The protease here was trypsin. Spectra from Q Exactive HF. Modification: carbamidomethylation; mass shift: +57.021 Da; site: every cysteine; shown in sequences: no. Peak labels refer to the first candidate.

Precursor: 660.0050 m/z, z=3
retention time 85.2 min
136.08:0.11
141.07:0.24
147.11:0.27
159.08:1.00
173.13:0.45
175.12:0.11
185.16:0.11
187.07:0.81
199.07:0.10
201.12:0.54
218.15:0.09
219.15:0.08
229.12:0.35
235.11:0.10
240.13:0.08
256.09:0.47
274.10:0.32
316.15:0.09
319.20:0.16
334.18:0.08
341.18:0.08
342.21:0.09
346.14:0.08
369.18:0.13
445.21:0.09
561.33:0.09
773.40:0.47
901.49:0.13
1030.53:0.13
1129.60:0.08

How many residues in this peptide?
18 residues in total.

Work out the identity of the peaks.
mz,ion
147.11,y1
218.15,y2
319.20,y3
561.33,y5
773.40,y7
901.49,y8
1030.53,y9
187.07,b2
274.10,b3
201.12,y2-NH3
256.09,b3-H2O
369.18,b4-H2O
159.08,a2
229.12,internal VE
235.11,internal SF
316.15,internal VES
334.18,internal SFV
341.18,internal KPD

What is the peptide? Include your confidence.
DASLVESFVEKPDLETAK (prob. 0.99)

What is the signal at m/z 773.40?
m/z 773.40: y7, the last 7 residues (PDLETAK), charge 1+.

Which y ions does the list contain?
y1, y2, y3, y5, y7, y8 and y9.

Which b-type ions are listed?
b2 and b3.